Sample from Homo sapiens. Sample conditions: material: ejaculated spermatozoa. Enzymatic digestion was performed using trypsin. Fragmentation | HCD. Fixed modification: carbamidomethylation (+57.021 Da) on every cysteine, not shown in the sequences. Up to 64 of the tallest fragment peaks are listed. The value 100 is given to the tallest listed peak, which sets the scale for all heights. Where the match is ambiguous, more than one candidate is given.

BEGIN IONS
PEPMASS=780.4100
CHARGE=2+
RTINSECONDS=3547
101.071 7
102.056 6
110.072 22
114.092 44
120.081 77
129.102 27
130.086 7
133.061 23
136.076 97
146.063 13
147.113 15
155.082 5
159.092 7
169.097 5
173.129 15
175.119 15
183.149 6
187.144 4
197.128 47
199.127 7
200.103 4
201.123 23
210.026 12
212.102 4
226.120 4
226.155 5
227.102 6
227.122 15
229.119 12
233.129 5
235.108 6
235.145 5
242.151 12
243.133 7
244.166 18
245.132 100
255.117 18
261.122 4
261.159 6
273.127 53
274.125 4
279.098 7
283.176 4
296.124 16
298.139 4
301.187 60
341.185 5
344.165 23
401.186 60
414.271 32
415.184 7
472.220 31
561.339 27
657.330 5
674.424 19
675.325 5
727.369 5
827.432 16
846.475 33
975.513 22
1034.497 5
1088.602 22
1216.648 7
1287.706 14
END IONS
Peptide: [Acetyl]-VMAGALEGDIFIGPK (prob. 70%); else [Acetyl]-VMAGALEGDLFIGPK (prob. 30%)
Neutral mass: 1558.805 Da
Peak identities (best match): a2+ = 245.132; F immonium = 120.081; y3+ = 301.187; b4+ = 401.186; b2+ = 273.127; a1+ = 114.092; y8+ = 846.475; y4+ = 414.271; b5+ = 472.220; y5+ = 561.339; y1-H2O+ = 129.102; int DI-CO = 201.123; b3+ = 344.165; y10+ = 1088.602; y9+ = 975.513; y6+ = 674.424; y2+ = 244.166; b2-H2O+ = 255.117; y1+ = 147.113; y13+ = 1287.706; int DI = 229.119; int GAL = 242.151; y1-NH3+ = 130.086; int LEGD = 415.184; int LE = 243.133; y12+ = 1216.648; int IF = 261.159; E immonium = 102.056; int GP = 155.082; y2-H2O+ = 226.155; y3-H2O+ = 283.176; int AGA = 200.103